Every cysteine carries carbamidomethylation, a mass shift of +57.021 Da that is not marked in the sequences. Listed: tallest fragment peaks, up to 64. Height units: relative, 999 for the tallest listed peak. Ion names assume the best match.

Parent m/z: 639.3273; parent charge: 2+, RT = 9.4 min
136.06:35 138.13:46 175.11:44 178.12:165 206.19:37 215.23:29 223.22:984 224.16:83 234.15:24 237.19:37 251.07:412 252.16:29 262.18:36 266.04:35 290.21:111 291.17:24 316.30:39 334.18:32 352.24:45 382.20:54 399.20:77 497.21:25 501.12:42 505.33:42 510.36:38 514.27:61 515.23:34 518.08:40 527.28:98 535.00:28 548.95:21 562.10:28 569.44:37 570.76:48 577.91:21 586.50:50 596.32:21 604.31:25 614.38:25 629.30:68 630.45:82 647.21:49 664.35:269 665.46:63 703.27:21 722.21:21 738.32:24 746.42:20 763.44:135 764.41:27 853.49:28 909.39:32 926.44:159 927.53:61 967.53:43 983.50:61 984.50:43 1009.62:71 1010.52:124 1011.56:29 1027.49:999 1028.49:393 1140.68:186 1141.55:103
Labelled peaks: imm Y at 136.06, y1 at 175.11, a2 at 223.22, b2 at 251.07, y2 at 262.18, b3-H2O at 334.18, b3 at 352.24, y3 at 399.20, b4-H2O at 497.21, y8^2+ at 514.27, b4 at 515.23, y4 at 527.28, y9^2+ at 570.76, b5-H2O at 596.32, b5 at 614.38, precursor-H2O^2+ at 630.45, y5-NH3 at 647.21, y5 at 664.35, y5 isotope at 665.46, y6-NH3 at 746.42, y6 at 763.44, y6 isotope at 764.41, y7-NH3 at 909.39, y7 at 926.44, y7 isotope at 927.53, y8-NH3 at 1010.52, y8-NH3 isotope at 1011.56, y8 at 1027.49, y8 isotope at 1028.49, y9 at 1140.68, y9 isotope at 1141.55
Candidates, best first: {"HITYVHQHSR": "99%"}
Formula: C56H84N20O15 | Theoretical neutral mass: 1276.6425 Da | Precursor mass error: -1.9 ppm | Intensity explained: 76% | Source protein: DNA replication licensing factor MCM7 (MCM7, P33993) | Protein positions: 536-545 | Precursor neutral mass: 1276.640 Da | Peptide ends: one end was not made by the enzyme

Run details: Origin (species): Homo sapiens. Cells lysed in T-PER with sonication, FASP trypsin digestion, high-pH reversed-phase tip fractionation into six fractions; nanoLC C18 80-min gradient on Orbitrap Fusion Lumos, DDA with HCD and ion-trap MS2. The sample: run type: fraction series; strain: HCCLM3; material: cultured cells; health: hepatocellular carcinoma; medium: DMEM with 10% fetal bovine serum; extract: whole-cell lysate tryptic peptides, high-pH reversed-phase fractionated; fraction: 4. The sample was digested using trypsin. Fragmentation method: HCD. Fragments were measured at unit resolution, so match them within 0.5 m/z.